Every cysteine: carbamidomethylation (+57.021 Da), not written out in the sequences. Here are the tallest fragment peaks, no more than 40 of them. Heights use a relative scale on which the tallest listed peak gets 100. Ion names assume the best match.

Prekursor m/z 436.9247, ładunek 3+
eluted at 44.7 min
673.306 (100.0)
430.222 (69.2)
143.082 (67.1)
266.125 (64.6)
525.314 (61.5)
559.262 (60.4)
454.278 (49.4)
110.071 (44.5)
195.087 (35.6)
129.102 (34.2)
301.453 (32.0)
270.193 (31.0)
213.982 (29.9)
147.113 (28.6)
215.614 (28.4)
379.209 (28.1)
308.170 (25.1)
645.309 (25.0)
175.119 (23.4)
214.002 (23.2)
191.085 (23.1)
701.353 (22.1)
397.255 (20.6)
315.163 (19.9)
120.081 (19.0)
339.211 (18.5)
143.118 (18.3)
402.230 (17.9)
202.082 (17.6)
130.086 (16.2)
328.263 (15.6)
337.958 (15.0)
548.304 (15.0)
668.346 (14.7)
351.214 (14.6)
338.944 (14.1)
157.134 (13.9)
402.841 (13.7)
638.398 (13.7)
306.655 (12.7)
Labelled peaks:
110.07: immonium H
129.10: y1-H2O
130.09: y1-NH3
147.11: y1
215.61: b3²⁺
270.19: b2
379.21: int(IQH)
397.26: y3
402.23: a3
430.22: b3
525.31: y4
638.40: y5
Hits: {"LRCIGAIQHLK": "99%"}
Calculated monoisotopic mass: 1307.7496 Da | Share of listed intensity explained: 33% | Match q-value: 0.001

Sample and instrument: Origin (species): Sus scrofa domesticus. The peptides result from digestion with trypsin. MS/MS on Q Exactive HF, fragmentation by HCD.